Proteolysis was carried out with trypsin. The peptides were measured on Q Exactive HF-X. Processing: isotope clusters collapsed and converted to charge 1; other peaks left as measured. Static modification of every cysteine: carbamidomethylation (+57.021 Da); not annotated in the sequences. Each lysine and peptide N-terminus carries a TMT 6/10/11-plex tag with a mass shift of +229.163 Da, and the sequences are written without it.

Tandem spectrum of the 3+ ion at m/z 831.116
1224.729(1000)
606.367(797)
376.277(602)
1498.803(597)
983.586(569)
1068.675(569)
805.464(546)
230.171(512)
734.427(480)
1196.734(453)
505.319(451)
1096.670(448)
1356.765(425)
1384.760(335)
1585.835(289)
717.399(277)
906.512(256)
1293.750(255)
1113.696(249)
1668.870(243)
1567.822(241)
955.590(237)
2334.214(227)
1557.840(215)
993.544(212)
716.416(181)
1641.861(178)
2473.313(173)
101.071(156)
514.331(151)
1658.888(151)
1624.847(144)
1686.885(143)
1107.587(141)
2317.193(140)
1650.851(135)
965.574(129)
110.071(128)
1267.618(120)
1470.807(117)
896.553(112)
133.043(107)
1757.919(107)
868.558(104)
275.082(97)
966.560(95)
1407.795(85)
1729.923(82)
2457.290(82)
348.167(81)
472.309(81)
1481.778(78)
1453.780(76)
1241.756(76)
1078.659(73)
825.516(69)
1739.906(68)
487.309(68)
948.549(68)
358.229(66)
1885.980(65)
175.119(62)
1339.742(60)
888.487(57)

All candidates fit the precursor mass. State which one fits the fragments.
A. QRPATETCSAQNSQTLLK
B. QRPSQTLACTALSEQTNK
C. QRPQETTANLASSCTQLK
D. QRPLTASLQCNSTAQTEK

Candidate D. b and y ions matched to peaks: 3 for A, 3 for B, 3 for C and 22 for D.

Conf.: high
Identified fragments:
Imm-Q: 101.07
Imm-C(cam): 133.04
tag ion: 230.17
int. CN: 275.08
b1: 358.23
y1: 376.28
y2-H2O: 487.31
y2: 505.32
b2: 514.33
y3: 606.37
y4-H2O: 716.42
y4-NH3: 717.40
y4: 734.43
y5: 805.46
b5: 825.52
a6: 868.56
b6: 896.55
y6: 906.51
a7: 955.59
b7-H2O: 965.57
b7-NH3: 966.56
b7: 983.59
y7: 993.54
a8: 1068.68
b8-H2O: 1078.66
b8: 1096.67
y8: 1107.59
a9: 1196.73
b9: 1224.73
y9: 1267.62
a10: 1356.77
b10: 1384.76
a11: 1470.81
b11-NH3: 1481.78
b11: 1498.80
a12: 1557.84
b12-H2O: 1567.82
b12: 1585.84
a13: 1658.89
b13-H2O: 1668.87
b13: 1686.89
a14: 1729.92
b14-H2O: 1739.91
b14: 1757.92
b15: 1885.98